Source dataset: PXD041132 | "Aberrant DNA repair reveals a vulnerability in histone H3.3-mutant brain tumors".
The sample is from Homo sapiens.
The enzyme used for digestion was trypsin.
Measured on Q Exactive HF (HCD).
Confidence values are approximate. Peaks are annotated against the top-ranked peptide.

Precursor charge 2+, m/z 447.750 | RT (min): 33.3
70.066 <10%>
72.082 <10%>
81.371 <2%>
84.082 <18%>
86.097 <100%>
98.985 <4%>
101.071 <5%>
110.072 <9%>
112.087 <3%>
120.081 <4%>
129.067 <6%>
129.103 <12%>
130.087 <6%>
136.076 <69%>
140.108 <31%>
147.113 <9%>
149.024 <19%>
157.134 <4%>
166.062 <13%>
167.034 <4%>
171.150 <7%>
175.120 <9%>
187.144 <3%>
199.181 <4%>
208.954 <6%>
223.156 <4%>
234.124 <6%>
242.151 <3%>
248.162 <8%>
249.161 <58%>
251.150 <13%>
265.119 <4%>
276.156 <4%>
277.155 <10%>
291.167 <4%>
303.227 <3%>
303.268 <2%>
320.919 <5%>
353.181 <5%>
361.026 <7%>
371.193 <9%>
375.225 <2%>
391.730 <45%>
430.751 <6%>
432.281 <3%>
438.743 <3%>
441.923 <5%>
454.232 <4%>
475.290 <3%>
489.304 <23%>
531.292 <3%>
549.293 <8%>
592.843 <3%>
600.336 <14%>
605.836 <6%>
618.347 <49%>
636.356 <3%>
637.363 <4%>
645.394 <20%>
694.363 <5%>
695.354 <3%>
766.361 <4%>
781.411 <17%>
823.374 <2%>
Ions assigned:
- y1 +K, 147.11
- y2 +T, 248.16
- y3 +K(prop), 432.28
- y4 +G, 489.30
- y5 +E, 618.35
- y6 +Y, 781.41
- b2 +LY, 277.16
- y1-H2O, 129.10
- y1-NH3, 130.09
- y5-H2O, 600.34
- a2, 249.16
- prec-H2O++, 438.74
- internal GK(prop), 242.15
- internal EGK(prop)-H2O, 353.18
- internal EGK(prop), 371.19
- immonium K-NH3, 84.08
- immonium L/I, 86.10
- immonium Y, 136.08
Peptide: LYEGK(prop)TK
Conf.: very likely, 90%
Elemental formula: C41H67N9O13; Monoisotopic mass: 893.4858 Da; Intensity explained: 56%; Bonds covered: 6 of 6; Protein match: Bifunctional phosphoribosylaminoimidazole carboxylase/phosphoribosylaminoimidazole succinocarboxamide synthetase (PAICS, P22234); Residues: 13-19; Neutral mass: 893.485 Da